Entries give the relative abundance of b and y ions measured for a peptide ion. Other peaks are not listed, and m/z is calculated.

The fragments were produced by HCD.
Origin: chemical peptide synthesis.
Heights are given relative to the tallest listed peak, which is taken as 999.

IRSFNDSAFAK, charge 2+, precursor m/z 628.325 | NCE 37
147.113 559 y(1)
218.150 589 y(2)
270.192 70 b(2)
309.672 20 b(5)^2
357.224 20 b(3)
365.218 210 y(3)
367.185 70 b(6)^2
410.701 70 b(7)^2
436.255 50 y(4)
446.220 30 b(8)^2
504.293 30 b(4)
523.287 100 y(5)
571.783 10 y(10)^2
618.336 80 b(5)
638.314 20 y(6)
733.363 689 b(6)
752.357 30 y(7)
820.395 310 b(7)
891.432 999 b(8)
986.458 50 y(9)
1038.500 360 b(9)
1109.537 140 b(10)

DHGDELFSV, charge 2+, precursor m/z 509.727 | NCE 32
118.086 400 y(1)
205.118 729 y(2)
253.093 170 b(2)
310.115 50 b(3)
425.142 110 b(4)
554.184 559 b(5)
667.268 999 b(6)
814.337 380 b(7)
901.369 110 b(8)

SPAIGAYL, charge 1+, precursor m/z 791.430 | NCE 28
185.092 110 b(2)
256.129 999 b(3)
295.165 150 y(2)
369.213 380 b(4)
423.224 40 y(4)
426.235 250 b(5)
497.272 679 b(6)
536.308 170 y(5)
607.345 20 y(6)
660.335 270 b(7)
704.398 50 y(7)

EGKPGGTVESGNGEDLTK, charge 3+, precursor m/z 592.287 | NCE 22
147.113 180 y(1)
248.160 180 y(2)
315.166 80 b(3)
361.245 70 y(3)
363.693 170 b(8)^2
388.693 210 y(7)^2
412.219 50 b(4)
417.204 80 y(8)^2
428.214 240 b(9)^2
460.720 629 y(9)^2
471.730 210 b(10)^2
476.271 190 y(4)
500.241 110 b(11)^2
525.241 260 y(10)^2
557.262 140 b(12)^2
574.775 110 y(11)^2
605.314 170 y(5)
627.310 210 b(7)
662.336 709 y(6)
707.808 50 b(15)^2
726.378 330 b(8)
730.847 170 y(15)^2
776.378 579 y(7)
814.874 30 b(17)^2
823.405 40 y(17)^2
833.400 639 y(8)
855.421 290 b(9)
920.432 999 y(9)
942.453 70 b(10)
999.474 50 b(11)
1049.475 410 y(10)

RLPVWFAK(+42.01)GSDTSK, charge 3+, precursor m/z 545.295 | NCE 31
147.113 40 y(1)
234.145 70 y(2)
270.192 80 b(2)
326.700 90 b(5)^2
335.193 130 y(3)
382.693 170 y(7)^2
400.234 50 b(6)^2
418.211 90 y(8)^2
450.219 60 y(4)
466.314 619 b(4)
491.746 90 y(9)^2
520.806 10 b(8)^2
537.251 100 y(5)
594.273 979 y(6)
652.393 999 b(5)
764.378 589 y(7)
799.461 320 b(6)
835.416 669 y(8)
870.498 180 b(7)
982.484 240 y(9)
1168.563 10 y(10)

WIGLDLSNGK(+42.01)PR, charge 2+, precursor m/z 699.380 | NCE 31
272.172 689 y(2)
300.171 120 b(2)
357.192 100 b(3)
442.277 20 y(3)
499.299 50 y(4)
585.303 20 b(5)
613.342 80 y(5)
700.374 280 y(6)
813.458 170 y(7)
928.485 280 y(8)
1041.569 70 y(9)
1098.590 999 y(10)
1211.674 120 y(11)